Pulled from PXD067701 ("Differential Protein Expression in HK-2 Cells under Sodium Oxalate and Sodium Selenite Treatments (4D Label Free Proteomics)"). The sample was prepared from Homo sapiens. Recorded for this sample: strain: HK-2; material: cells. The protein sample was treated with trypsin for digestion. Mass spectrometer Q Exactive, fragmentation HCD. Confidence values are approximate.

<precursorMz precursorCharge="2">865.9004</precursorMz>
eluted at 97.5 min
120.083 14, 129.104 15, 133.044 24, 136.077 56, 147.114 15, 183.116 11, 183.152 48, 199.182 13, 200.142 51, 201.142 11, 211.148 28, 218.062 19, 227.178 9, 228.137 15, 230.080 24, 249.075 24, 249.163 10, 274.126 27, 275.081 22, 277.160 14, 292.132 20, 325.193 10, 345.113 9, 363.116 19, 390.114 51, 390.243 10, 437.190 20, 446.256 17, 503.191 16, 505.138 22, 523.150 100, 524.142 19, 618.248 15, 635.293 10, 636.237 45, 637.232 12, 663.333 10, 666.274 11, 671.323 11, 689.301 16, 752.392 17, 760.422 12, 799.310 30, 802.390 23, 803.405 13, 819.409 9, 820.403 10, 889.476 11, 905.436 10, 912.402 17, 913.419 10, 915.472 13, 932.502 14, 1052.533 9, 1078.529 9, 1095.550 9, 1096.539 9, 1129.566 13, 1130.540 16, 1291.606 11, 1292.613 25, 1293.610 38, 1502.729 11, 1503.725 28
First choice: GDYQK[+43.0058]ALLYLC[+57.0215]GGDD
Confidence: 0.40
Could also be: -
Interpreted peaks: y2 at 249.075 | y4 at 363.116 | y5 at 523.150 | y6 at 636.237 | y7 at 799.310 | y8 at 912.402 | b5 at 635.293 | b7 at 819.409 | b8 at 932.502 | b9 at 1095.550 | y4-H2O at 345.113 | y5-H2O at 505.138 | b5-NH3 at 618.248 | b6-NH3 at 689.301 | b7-NH3 at 802.390 | b8-NH3 at 915.472 | b9-NH3 at 1078.529 | int(GGD) at 230.080 | int(C[+57.0215]GGD) at 390.114 | int(LLY) at 390.243 | int(YLC[+57.0215]) at 437.190 | imm(C(cam)) at 133.044 | imm(Y) at 136.077